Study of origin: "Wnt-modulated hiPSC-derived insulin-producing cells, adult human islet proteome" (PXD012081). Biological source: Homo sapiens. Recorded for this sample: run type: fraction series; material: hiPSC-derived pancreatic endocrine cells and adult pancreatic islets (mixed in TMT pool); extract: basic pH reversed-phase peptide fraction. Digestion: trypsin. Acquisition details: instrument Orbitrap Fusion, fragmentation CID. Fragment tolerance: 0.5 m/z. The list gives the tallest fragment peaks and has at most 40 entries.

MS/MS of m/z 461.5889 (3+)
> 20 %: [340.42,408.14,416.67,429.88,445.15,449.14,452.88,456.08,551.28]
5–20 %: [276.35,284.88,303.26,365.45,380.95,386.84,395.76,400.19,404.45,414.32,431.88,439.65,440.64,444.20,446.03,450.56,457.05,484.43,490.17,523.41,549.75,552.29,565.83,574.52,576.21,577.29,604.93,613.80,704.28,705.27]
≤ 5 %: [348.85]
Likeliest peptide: [+229.1629]-LAHQQC[+57.0215]LQR - 0.99
Modifications: a TMT 6/10/11-plex tag on the N-terminus and carbamidomethylation on C6
Calculated mass: 1381.7451 Da
Mass error: -0.2 ppm
Intensity explained: 28%
Backbone bonds with an ion: 7 of 8
From protein: Serine protease 56 (PRSS56, P0CW18)
Position in protein: 383-391
Precursor neutral mass: 1381.745 Da
Order not shown by the fragments: L1-A2
Marked peaks: 276.35 -> b3 2+ | 303.26 -> y2 | 340.42 -> b4 2+ | 404.45 -> b5 2+ | 414.32 -> b2 | 416.67 -> y6 2+ | 484.43 -> b6 2+ | 523.41 -> a3 | 551.28 -> b3 | 552.29 -> b3 13C | 576.21 -> y4 | 577.29 -> y4 13C | 604.93 -> b8 2+ | 704.28 -> y5 | 705.27 -> y5 13C